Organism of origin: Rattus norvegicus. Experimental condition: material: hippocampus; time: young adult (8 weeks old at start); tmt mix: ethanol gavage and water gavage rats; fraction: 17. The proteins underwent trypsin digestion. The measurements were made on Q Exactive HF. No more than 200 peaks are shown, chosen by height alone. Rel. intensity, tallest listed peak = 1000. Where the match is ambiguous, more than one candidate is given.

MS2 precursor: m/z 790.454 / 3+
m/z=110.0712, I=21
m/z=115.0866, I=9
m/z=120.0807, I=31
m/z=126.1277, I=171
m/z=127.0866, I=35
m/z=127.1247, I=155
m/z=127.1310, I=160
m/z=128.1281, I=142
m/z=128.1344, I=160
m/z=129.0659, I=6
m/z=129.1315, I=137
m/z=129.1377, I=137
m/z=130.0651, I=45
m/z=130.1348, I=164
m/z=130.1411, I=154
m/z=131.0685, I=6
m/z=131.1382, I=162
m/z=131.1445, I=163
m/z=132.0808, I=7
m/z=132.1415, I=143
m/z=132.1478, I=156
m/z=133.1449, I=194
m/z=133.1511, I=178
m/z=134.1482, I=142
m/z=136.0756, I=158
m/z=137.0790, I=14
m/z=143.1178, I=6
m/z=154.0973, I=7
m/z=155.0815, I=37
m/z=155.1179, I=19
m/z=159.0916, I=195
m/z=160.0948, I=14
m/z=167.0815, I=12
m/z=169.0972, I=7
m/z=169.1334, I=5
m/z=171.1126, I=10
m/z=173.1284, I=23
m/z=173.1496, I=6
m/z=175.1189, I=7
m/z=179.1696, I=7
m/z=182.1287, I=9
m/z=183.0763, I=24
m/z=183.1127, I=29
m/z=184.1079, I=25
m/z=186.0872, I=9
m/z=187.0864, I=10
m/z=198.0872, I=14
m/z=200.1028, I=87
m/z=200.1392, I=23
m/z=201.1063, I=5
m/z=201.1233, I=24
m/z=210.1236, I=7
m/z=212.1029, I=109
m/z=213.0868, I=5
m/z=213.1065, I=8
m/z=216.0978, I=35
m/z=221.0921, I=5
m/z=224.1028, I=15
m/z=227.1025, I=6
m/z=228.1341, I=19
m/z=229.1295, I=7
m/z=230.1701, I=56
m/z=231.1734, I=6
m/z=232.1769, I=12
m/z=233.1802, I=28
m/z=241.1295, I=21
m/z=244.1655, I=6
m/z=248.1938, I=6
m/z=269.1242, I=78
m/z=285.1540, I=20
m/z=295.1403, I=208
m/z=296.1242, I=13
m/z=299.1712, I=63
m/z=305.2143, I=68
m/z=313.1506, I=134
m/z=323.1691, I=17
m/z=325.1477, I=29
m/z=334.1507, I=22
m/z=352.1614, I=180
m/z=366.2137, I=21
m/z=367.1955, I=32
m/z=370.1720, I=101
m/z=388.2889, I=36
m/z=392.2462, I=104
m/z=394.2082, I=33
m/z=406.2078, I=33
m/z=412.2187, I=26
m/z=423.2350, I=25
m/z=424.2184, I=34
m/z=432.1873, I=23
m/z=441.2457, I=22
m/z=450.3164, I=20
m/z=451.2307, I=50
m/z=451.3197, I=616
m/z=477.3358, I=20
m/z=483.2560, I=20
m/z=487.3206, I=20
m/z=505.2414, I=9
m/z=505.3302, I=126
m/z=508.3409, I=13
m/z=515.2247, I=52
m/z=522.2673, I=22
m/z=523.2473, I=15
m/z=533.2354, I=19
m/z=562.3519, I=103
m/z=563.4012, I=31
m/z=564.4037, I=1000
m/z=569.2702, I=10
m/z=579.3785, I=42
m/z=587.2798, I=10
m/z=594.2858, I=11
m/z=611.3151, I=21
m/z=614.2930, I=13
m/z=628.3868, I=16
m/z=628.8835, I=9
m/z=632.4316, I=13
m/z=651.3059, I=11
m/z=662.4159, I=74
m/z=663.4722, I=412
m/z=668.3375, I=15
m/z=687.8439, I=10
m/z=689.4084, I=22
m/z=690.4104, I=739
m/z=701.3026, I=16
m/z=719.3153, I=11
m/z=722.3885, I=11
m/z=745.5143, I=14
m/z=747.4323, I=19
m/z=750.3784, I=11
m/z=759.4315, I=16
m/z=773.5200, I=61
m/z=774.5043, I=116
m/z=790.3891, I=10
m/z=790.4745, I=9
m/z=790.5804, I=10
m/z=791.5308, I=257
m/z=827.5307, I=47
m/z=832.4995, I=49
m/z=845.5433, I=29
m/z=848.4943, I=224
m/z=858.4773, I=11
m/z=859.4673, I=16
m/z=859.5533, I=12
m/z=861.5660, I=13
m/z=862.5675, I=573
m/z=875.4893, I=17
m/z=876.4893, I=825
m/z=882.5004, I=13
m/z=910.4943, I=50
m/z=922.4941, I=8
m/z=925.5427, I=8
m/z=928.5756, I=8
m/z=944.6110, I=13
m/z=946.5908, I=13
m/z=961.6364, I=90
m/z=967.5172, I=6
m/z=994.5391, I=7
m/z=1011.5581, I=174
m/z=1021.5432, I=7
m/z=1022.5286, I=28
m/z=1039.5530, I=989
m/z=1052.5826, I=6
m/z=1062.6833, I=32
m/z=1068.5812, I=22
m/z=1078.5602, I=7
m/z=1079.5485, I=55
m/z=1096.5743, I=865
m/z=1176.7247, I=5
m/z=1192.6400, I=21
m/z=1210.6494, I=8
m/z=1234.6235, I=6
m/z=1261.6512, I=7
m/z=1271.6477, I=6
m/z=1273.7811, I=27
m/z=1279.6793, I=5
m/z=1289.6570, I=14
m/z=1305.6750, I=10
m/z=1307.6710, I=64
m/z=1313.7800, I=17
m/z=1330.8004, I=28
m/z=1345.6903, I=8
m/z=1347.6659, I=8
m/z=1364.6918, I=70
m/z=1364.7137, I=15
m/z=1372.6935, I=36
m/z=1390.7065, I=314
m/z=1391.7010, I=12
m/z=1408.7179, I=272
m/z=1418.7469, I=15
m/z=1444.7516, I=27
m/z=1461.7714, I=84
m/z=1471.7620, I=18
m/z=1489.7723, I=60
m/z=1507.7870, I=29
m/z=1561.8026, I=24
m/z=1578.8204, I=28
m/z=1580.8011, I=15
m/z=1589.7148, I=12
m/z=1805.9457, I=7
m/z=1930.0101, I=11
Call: [+304.2071]-SIGQWYGPNTVAQVLK[+304.2071]
Reliability: near certain, 99%
Modifications: a TMTpro tag on the N-terminus and a TMTpro tag on K16
Explained intensity: 84%
Backbone bonds with an ion: 15 of 15
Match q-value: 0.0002
Species: Rattus norvegicus
Precursor neutral mass: 2368.340 Da
Residues the ladder does not order: none
Explained peaks:
reporter 126.1277
int(GP-CO) 127.0866
reporter 127.1247
reporter 127.1310
reporter 128.1281
reporter 128.1344
reporter 129.1315
reporter 129.1377
reporter 130.1348
reporter 130.1411
reporter 131.1382
reporter 131.1445
reporter 132.1415
reporter 132.1478
reporter 133.1449
reporter 133.1511
reporter 134.1482
imm Y 136.0756
imm Y isotope 137.0790
int(IG-CO) 143.1178
int(GP) 155.0815
imm W 159.0916
imm W isotope 160.0948
int(IG) 171.1126
int(TV-CO) 173.1284
int(TV-H2O) 183.1127
int(PN-CO) 184.1079
int(GQ) 186.0872
int(NT-H2O) 198.0872
int(AQ) 200.1028
int(QV-CO) 200.1392
int(AQ) isotope 201.1063
int(TV) 201.1233
int(PN) 212.1029
int(PN) isotope 213.1065
int(NT) 216.0978
int(YG) 221.0921
int(QV) 228.1341
int(GPN) 269.1242
int(PNT-H2O) 295.1403
int(IGQ) 299.1712
whole tag 305.2143
int(PNT) 313.1506
int(GPNT) 370.1720
b1 392.2462
int(PNTV) 412.2187
int(YGPN) 432.1873
y1 451.3197
a2 477.3358
int(PNTVA) 483.2560
b2-H2O 487.3206
b2 505.3302
b3 562.3519
y2 564.4037
int(PNTVAQ) 611.3151
y9-H2O^2+ 628.3868
y9-H2O^2+ isotope 628.8835
a4 662.4159
y3 663.4722
b4 690.4104
y11^2+ 747.4323
y4-H2O 773.5200
y4-NH3 774.5043
y5-NH3 845.5433
a5 848.4943
b5-H2O 858.4773
b5-NH3 859.4673
y5 862.5675
b5 876.4893
y6-NH3 944.6110
y6 961.6364
a6 1011.5581
b6-H2O 1021.5432
b6-NH3 1022.5286
b6 1039.5530
y7 1062.6833
a7 1068.5812
b7-H2O 1078.5602
b7-NH3 1079.5485
b7 1096.5743
y8 1176.7247
y9 1273.7811
a9 1279.6793
b9-H2O 1289.6570
b9 1307.6710
y10-NH3 1313.7800
y10 1330.8004
b10-H2O 1390.7065
b10-H2O isotope 1391.7010
b10 1408.7179
b11-H2O 1489.7723
b11 1507.7870
b12-NH3 1561.8026
b12 1578.8204
b14 1805.9457